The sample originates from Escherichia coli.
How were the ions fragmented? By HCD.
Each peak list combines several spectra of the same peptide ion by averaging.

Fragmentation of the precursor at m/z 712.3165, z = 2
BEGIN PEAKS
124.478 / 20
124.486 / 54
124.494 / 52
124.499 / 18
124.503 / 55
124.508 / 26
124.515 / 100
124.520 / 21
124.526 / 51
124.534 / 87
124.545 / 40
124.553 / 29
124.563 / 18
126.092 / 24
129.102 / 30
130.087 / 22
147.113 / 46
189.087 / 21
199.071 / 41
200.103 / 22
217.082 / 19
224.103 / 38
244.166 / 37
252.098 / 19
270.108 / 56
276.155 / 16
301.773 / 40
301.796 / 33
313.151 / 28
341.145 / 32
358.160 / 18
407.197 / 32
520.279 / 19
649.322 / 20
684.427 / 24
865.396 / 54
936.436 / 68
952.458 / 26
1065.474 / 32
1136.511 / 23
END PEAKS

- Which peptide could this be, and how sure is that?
  ESAAEASEELMEK (0.99)

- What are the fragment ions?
  m/z 147.113: y1
m/z 276.155: y2
m/z 407.197: y3
m/z 520.279: y4
m/z 649.322: y5
m/z 865.396: y7
m/z 936.436: y8
m/z 1065.474: y9
m/z 1136.511: y10
m/z 217.082: b2
m/z 129.102: y1-H2O
m/z 130.087: y1-NH3
m/z 199.071: b2-H2O
m/z 270.108: b3-H2O
m/z 341.145: b4-H2O
m/z 189.087: a2

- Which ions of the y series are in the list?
  y1, y2, y3, y4, y5, y7, y8, y9 and y10.

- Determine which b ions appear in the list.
  b2.

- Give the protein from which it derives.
  Elongation factor G (fusA, P0A6M8), residues 224 to 236.

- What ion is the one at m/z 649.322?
  m/z 649.322 is due to y5, that is, the last 5 residues (ELMEK), charge 1+.